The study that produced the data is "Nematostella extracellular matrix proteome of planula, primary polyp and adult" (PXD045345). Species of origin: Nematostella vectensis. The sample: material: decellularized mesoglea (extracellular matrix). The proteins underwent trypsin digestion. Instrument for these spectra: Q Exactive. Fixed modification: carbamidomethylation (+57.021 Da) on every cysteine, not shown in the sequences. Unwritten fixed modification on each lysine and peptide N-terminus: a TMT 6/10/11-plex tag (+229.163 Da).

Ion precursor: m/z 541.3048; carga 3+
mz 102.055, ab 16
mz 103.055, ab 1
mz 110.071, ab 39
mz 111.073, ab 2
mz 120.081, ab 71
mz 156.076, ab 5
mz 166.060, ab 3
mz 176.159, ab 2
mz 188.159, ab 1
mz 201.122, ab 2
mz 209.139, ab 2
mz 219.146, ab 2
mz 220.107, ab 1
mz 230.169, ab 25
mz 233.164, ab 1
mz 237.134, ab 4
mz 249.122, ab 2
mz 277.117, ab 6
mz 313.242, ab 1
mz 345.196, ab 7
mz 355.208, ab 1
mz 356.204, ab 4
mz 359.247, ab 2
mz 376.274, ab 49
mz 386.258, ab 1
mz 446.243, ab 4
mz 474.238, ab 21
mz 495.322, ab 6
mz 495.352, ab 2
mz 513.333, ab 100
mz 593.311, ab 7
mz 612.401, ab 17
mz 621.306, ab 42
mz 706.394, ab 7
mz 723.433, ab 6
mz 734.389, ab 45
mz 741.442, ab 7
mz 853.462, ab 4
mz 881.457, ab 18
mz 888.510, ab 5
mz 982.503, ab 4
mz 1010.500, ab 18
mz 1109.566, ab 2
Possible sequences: {"DEFLFEVHK": "99%"}
Molecular formula: C71[13C]8H118N14[15N]2O20
Theoretical neutral mass: 1620.8917 Da
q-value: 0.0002
From protein: Uncharacterized protein (NEMVEDRAFT_v1g10193, A7SSX1)
Observed mass: 1620.893 Da
Residues the ladder does not order: none
Fragment ions: 376.27 (y1 +K), 513.33 (y2 +H), 612.40 (y3 +V), 741.44 (y4 +E), 888.51 (y5 +F), 345.20 (b1 +D), 474.24 (b2 +E), 621.31 (b3 +F), 734.39 (b4 +L), 881.46 (b5 +F), 1010.50 (b6 +E), 1109.57 (b7 +V), 359.25 (y1-NH3), 495.32 (y2-H2O), 723.43 (y4-H2O), 446.24 (a2), 593.31 (a3), 706.39 (a4), 853.46 (a5), 982.50 (a6), 209.14 (internal VH-CO), 237.13 (internal VH), 249.12 (internal EF-CO), 277.12 (internal EF), 102.06 (immonium E), 110.07 (immonium H), 120.08 (immonium F), 230.17 (whole tag), 111.07 (immonium H M+1)